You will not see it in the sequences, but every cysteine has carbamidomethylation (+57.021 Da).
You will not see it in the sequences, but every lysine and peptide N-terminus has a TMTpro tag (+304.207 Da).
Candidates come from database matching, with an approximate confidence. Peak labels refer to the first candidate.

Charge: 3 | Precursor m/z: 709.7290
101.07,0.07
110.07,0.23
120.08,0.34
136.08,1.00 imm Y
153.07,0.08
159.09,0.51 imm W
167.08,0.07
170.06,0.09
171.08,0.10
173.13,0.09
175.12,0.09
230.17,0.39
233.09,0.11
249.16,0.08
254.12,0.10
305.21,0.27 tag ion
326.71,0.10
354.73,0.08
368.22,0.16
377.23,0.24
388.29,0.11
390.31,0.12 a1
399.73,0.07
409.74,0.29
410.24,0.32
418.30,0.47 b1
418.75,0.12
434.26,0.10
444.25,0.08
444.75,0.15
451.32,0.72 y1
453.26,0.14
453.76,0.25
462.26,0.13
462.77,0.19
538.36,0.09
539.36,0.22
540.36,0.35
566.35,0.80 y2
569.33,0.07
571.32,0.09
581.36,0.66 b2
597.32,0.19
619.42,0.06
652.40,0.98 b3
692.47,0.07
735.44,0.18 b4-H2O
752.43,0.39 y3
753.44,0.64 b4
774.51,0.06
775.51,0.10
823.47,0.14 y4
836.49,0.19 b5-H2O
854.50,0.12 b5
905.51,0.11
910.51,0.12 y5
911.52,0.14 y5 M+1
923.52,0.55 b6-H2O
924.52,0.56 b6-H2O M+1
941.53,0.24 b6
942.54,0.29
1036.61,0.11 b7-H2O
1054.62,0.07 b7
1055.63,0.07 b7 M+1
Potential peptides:
- LYATTSLYSAWDK 99%
Mods: only the fixed ones
Monoisotopic mass: 2126.1545 Da
Error: +5.0 ppm
Taxon: Mus musculus
Neutral mass: 2126.165 Da
Stretches of unproven order: none

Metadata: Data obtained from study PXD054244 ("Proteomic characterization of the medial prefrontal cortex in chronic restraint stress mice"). Sample from Mus musculus. Sample details: material: medial prefrontal cortex. The digest was prepared with trypsin. Instrument used: Orbitrap Fusion Lumos.